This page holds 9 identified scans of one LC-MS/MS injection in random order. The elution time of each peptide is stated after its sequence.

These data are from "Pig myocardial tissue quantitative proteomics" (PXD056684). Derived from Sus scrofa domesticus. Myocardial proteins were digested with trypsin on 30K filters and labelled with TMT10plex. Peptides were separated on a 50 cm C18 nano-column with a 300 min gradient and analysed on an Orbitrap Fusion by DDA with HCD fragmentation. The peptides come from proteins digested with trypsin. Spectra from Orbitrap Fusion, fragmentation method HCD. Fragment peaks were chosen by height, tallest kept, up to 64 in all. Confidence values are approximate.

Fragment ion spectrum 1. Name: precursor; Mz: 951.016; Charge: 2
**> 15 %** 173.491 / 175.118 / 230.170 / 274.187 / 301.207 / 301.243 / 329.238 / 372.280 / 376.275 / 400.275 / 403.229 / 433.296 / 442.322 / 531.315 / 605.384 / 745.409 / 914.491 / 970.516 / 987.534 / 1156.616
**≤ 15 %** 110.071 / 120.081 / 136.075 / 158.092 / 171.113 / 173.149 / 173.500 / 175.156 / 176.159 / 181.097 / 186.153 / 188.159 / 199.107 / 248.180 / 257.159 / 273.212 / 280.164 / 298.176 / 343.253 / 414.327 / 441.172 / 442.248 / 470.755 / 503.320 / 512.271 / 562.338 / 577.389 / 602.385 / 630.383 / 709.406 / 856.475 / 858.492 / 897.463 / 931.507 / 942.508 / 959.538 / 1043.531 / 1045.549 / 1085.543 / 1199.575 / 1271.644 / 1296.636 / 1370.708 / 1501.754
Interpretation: (tmt)-AVMVDLEPTVVDEVR
Match confidence: 99%
Peak labels: y1-NH3 (158.092) | internal PT-CO (171.113) | y1 (175.118) | internal PT-H2O (181.097) | internal PT (199.107) | tag ion (230.170) | y2-NH3 (257.159) | a1 (273.212) | y2 (274.187) | internal PTV-H2O (280.164) | internal PTV (298.176) | b1 (301.207) | a2 (372.280) | b2 (400.275) | y3 (403.229) | a3 (503.320) | internal PTVVD (512.271) | b3 (531.315) | a4 (602.385) | b4 (630.383) | b5 (745.409) | b6 (858.492) | y8-NH3 (897.463) | y8 (914.491) | precursor-NH3++ (942.508) | a7 (959.538) | b7 (987.534) | y9 (1043.531) | y10 (1156.616) | y11 (1271.644) | y12 (1370.708) | y13 (1501.754)
RT: 176.9 min

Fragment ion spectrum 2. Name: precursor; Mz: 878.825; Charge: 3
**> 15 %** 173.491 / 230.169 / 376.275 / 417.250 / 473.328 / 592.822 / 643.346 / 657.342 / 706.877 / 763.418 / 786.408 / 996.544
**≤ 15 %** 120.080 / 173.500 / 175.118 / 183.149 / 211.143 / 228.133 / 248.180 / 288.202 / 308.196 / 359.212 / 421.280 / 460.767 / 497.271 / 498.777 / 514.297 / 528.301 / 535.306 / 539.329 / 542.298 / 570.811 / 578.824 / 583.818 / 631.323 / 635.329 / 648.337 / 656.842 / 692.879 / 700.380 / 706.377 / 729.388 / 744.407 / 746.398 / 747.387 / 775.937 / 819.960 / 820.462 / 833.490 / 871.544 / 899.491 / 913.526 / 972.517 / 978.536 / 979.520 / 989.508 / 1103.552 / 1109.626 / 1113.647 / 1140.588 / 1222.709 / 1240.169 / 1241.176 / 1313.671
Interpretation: (tmt)-MK(tmt)DSYTEVLLPLGSQPELR
Match confidence: 99%
Peak labels: y1 (175.118) | internal LP-CO (183.149) | internal LP (211.143) | tag ion (230.169) | y2 (288.202) | b4++ (460.767) | y4-NH3 (497.271) | y9++ (498.777) | y4 (514.297) | b5++ (542.298) | b6-H2O++ (583.818) | b6++ (592.822) | b7-H2O++ (648.337) | b7++ (657.342) | b8++ (706.877) | y6 (729.388) | b9++ (763.418) | y7 (786.408) | b10++ (819.960) | b10++ iso1 (820.462) | b3 (833.490) | y8 (899.491) | y9-H2O (978.536) | y9-NH3 (979.520) | y9 (996.544) | y10 (1109.626) | y11 (1222.709) | b7 (1313.671)
Likely co-fragmented peptide: (tmt)-AAYPDLENPPLIVTPSQQPK(tmt), 3+, precursor 879.49. Ions: y1 (376.275) | y2 (473.328) | b3 (535.306) | b5 (747.387) | y6 (913.526) | b7 (989.508) | b8 (1103.552) | y8 (1113.647)
RT: 174.1 min

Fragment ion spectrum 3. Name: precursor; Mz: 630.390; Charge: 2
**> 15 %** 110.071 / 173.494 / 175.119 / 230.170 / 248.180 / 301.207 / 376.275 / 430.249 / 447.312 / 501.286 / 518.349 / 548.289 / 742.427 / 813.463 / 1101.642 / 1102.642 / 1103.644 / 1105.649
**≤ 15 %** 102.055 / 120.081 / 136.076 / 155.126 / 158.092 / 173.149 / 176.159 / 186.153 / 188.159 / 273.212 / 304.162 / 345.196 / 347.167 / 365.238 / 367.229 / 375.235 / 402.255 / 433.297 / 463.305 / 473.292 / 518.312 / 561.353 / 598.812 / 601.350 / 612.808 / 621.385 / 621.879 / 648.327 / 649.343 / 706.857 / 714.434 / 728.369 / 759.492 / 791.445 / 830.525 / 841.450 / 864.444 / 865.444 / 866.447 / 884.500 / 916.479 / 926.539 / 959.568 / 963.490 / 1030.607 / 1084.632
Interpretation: (tmt)-AEAQIAAK(tmt)
Match confidence: 99%
Peak labels: E immonium (102.055) | tag ion (230.170) | a1 (273.212) | b1 (301.207) | y1 (376.275) | a2 (402.255) | b2 (430.249) | y2 (447.312) | a3 (473.292) | b3 (501.286) | y3 (518.349) | precursor-H2O++ (621.385) | precursor-NH3++ (621.879) | a5 (714.434) | b5 (742.427) | y5 (759.492) | b6 (813.463) | y6 (830.525) | b7 (884.500) | y7 (959.568)
RT: 38.1 min

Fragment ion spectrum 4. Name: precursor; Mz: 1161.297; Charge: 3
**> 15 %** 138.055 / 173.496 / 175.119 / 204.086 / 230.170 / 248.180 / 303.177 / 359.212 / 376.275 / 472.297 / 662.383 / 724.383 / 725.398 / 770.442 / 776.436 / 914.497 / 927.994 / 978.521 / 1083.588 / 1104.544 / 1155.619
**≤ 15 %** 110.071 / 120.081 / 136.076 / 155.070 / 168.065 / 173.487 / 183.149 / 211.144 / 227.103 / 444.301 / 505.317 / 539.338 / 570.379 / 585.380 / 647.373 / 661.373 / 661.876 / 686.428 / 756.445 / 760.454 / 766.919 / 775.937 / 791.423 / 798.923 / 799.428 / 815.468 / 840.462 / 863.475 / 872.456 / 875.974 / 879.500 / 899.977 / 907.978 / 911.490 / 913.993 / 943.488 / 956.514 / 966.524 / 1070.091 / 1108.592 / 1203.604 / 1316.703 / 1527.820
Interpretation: (tmt)-ELLTEFGYK(tmt)GEETPIIVGSALC(cam)ALEQR
Match confidence: 99%
Peak labels: F immonium (120.081) | Y immonium (136.076) | y1 (175.119) | tag ion (230.170) | y2 (303.177) | b1 (359.212) | a2 (444.301) | b2 (472.297) | b3 (585.380) | b4 (686.428) | b9++ (770.442) | b5 (815.468) | b11++ (863.475) | b12++ (927.994) | y17++ (943.488) | b13++ (978.521) | b15++ (1083.588) | y10 (1104.544) | precursor-NH3+++ (1155.619) | y11 (1203.604) | y12 (1316.703)
RT: 276.2 min

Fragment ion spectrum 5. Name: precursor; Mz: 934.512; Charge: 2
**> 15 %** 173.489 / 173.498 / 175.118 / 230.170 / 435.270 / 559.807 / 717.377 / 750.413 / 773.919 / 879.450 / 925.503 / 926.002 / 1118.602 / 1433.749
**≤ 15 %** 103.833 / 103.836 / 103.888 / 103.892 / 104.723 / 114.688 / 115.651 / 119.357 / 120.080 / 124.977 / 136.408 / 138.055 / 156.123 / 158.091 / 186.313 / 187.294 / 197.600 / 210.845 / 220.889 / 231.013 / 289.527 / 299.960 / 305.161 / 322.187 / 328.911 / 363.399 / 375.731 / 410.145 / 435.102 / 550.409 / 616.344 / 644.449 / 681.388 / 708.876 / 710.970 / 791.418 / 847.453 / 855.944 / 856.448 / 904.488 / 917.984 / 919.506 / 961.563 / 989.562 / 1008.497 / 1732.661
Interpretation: (tmt)-GK(tmt)SEEELSDLFR
Match confidence: 99%
Peak labels: F immonium (120.080) | y1-NH3 (158.091) | y1 (175.118) | tag ion (230.170) | y2-NH3 (305.161) | y2 (322.187) | y3 (435.270) | b6++ (559.807) | b7++ (616.344) | b2 (644.449) | b9++ (717.377) | y6 (750.413) | b10++ (773.919) | y11++ (791.418) | b11++ (847.453) | y7 (879.450) | precursor-H2O++ (925.503) | precursor-NH3++ (926.002) | a5 (961.563) | b5 (989.562) | y8 (1008.497) | b6 (1118.602) | b9 (1433.749)
RT: 101.7 min

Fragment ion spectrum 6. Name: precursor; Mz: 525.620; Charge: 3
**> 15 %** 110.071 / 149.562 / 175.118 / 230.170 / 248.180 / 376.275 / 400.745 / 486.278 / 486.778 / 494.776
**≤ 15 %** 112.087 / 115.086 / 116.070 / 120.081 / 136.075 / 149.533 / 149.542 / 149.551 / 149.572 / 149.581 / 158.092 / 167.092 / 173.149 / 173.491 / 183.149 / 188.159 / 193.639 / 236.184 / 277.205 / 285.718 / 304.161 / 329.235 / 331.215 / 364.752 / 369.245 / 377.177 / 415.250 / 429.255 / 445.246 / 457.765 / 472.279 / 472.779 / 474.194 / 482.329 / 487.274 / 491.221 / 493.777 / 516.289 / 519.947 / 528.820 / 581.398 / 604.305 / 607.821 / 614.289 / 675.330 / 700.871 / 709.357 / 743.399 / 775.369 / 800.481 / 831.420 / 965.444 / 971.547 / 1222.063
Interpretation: (tmt)-RLVSDGNINSDR
Match confidence: 99%
Peak labels: R-NH3 immonium (112.087) | y1-NH3 (158.092) | y1 (175.118) | b1++ (193.639) | tag ion (230.170) | y3 (377.177) | b5++ (400.745) | b6++ (429.255) | y4-NH3 (474.194) | b2-NH3 (482.329) | b7++ (486.278) | b7++ iso1 (486.778) | y4 (491.221) | precursor-NH3+++ (519.947) | b3-NH3 (581.398) | y5 (604.305) | b11++ (700.871) | y7 (775.369) | b5 (800.481) | b7 (971.547)
RT: 22.4 min

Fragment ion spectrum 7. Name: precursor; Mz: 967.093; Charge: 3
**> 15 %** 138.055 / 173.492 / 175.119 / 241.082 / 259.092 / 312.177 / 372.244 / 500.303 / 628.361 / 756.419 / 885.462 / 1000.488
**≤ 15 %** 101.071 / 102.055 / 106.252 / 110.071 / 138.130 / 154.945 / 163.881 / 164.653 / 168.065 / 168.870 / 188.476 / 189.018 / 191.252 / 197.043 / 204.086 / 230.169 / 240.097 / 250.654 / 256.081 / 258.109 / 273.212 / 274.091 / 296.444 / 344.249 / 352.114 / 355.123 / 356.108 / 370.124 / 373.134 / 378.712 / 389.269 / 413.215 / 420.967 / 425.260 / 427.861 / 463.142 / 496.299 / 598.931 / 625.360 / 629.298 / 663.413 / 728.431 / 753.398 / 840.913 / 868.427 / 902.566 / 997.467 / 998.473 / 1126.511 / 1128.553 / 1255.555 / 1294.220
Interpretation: (tmt)-AAQQQEDQEEEEEEEDEQALHR
Match confidence: 99%
Peak labels: Q immonium (101.071) | E immonium (102.055) | H immonium (110.071) | y1 (175.119) | tag ion (230.169) | a1 (273.212) | y2 (312.177) | a2 (344.249) | internal QED-H2O (355.123) | b2 (372.244) | internal QED (373.134) | y3 (425.260) | y4 (496.299) | b3 (500.303) | b4 (628.361) | y6 (753.398) | b5 (756.419) | y7 (868.427) | b6 (885.462) | y8 (997.467) | y8 iso1 (998.473) | b7 (1000.488) | y9 (1126.511) | b8 (1128.553) | y10 (1255.555)
RT: 32.7 min

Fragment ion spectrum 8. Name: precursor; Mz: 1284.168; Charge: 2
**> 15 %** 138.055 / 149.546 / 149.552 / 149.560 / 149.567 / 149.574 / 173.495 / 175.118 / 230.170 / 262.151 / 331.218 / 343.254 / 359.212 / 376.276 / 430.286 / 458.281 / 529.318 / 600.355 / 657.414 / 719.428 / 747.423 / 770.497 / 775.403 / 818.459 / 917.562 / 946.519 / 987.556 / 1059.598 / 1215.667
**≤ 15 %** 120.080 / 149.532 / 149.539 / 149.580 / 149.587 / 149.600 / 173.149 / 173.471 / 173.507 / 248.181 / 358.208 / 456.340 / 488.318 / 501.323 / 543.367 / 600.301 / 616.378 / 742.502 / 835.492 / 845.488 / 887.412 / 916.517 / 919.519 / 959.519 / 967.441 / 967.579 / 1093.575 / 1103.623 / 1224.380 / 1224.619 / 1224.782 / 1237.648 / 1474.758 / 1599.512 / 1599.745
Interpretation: (tmt)-EVAAFAQFGSDLDAATQQLLSR
Match confidence: 99%
Peak labels: F immonium (120.080) | y1 (175.118) | tag ion (230.170) | y2 (262.151) | a1 (331.218) | y3-NH3 (358.208) | b1 (359.212) | a2 (430.286) | b2 (458.281) | y4 (488.318) | a3 (501.323) | b3 (529.318) | b4 (600.355) | y5 (616.378) | a5 (719.428) | b5 (747.423) | b6 (818.459) | y7 (845.488) | y8 (916.517) | b7 (946.519) | y9 (987.556) | y11 (1215.667) | b10 (1237.648) | y14 (1474.758)
RT: 273.6 min

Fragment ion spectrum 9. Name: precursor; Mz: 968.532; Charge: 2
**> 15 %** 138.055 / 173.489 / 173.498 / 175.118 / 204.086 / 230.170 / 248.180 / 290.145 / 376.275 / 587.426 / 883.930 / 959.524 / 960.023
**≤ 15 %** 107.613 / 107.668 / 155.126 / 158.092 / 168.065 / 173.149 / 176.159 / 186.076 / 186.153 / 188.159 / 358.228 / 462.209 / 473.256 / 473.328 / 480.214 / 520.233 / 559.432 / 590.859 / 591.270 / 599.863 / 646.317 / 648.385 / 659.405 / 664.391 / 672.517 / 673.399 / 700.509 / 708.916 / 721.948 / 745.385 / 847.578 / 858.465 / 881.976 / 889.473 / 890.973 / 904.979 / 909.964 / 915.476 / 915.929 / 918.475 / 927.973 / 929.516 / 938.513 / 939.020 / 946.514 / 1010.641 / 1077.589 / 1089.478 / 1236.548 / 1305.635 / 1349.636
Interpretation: (tmt)-K(tmt)LFYSTFATEDR
Match confidence: 99%
Peak labels: y1-NH3 (158.092) | y1 (175.118) | tag ion (230.170) | y2 (290.145) | y4 (520.233) | a1 (559.432) | b1 (587.426) | b6-H2O++ (590.859) | y5 (591.270) | b6++ (599.863) | b7-H2O++ (664.391) | a2 (672.517) | b7++ (673.399) | b2 (700.509) | b8++ (708.916) | b3 (847.578) | precursor-H2O++ (959.524) | precursor-NH3++ (960.023) | b4 (1010.641) | y9 (1089.478) | y10 (1236.548) | y11 (1349.636)
RT: 101.7 min